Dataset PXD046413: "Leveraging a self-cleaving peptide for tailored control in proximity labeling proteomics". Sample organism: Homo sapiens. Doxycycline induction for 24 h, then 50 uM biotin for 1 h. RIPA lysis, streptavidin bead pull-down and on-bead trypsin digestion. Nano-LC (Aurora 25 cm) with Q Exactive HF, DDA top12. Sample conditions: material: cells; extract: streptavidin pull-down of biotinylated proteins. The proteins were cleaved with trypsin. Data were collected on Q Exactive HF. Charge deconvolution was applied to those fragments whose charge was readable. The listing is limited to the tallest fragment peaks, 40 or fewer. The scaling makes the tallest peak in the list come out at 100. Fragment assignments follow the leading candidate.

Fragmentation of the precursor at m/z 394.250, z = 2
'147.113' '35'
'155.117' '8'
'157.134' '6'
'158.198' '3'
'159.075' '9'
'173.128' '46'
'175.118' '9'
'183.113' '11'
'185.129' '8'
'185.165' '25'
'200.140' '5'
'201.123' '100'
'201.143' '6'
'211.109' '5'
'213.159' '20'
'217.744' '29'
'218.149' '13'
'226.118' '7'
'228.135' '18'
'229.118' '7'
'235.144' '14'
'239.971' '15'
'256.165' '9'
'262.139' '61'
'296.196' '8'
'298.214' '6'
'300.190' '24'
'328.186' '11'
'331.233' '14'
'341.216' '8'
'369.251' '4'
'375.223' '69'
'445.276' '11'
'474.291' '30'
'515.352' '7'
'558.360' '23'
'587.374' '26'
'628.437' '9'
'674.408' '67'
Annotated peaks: 147.113 = y1 +K, 262.139 = y2 +D, 375.223 = y3 +L, 474.291 = y4 +V, 587.374 = y5 +L, 674.408 = y6 +S, 201.123 = b2 +LS, 183.113 = b2-H2O, 296.196 = b3-H2O, 173.128 = a2, 185.165 = LV-CO internal, 213.159 = LV internal, 229.118 = LD internal, 300.190 = SLV internal, 328.186 = VLD internal
Candidate: LSLVLDK
Match probability: 0.99
Mods: none
Molecular formula: C36H66N8O11
Explained intensity: 69%
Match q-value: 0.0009
Protein: Protein AHNAK2 (AHNAK2, Q8IVF2)
Position in protein: 4986-4992
Species: Homo sapiens
Observed mass: 786.485 Da
Order taken from the database: none